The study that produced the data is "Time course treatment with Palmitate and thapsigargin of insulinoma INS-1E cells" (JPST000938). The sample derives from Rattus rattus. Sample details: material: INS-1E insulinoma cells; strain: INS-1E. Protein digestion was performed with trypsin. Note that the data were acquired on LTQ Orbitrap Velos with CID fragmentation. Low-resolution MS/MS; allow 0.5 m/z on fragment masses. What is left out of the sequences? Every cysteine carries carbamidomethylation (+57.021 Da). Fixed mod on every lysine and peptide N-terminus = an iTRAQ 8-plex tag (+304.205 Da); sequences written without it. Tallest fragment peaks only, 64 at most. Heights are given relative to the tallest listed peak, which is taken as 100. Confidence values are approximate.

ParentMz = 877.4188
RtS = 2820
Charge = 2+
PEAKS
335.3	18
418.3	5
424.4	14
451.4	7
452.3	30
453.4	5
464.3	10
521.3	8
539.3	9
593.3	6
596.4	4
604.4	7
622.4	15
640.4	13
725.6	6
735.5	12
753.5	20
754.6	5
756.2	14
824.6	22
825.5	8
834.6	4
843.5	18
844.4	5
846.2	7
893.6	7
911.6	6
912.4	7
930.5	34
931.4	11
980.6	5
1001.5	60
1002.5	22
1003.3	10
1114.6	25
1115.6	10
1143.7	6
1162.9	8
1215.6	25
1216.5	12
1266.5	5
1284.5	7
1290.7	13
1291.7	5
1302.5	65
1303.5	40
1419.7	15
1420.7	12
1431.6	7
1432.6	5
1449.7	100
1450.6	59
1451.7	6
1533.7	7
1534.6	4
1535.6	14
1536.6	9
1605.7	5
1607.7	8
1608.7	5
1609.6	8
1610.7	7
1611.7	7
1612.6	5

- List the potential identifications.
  {"FSTIASSYEECR": "99%"}

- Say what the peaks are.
  335.3 -> y2; 424.4 -> a1; 452.3 -> b1; 453.4 -> b1 iso1; 464.3 -> y3; 521.3 -> b2-H2O; 539.3 -> b2; 593.3 -> y4; 622.4 -> b3-H2O; 640.4 -> b3; 725.6 -> a4; 735.5 -> b4-H2O; 753.5 -> b4; 754.6 -> b4 iso1; 756.2 -> y5; 824.6 -> b5; 825.5 -> b5 iso1; 843.5 -> y6; 844.4 -> y6 iso1; 893.6 -> b6-H2O; 911.6 -> b6; 912.4 -> y7-H2O; 930.5 -> y7; 931.4 -> y7 iso1; 980.6 -> b7-H2O; 1001.5 -> y8; 1002.5 -> y8 iso1; 1114.6 -> y9; 1115.6 -> y9 iso1; 1143.7 -> b8-H2O; 1215.6 -> y10; 1216.5 -> y10 iso1; 1290.7 -> b9; 1291.7 -> b9 iso1; 1302.5 -> y11; 1303.5 -> y11 iso1; 1419.7 -> b10; 1420.7 -> b10 iso1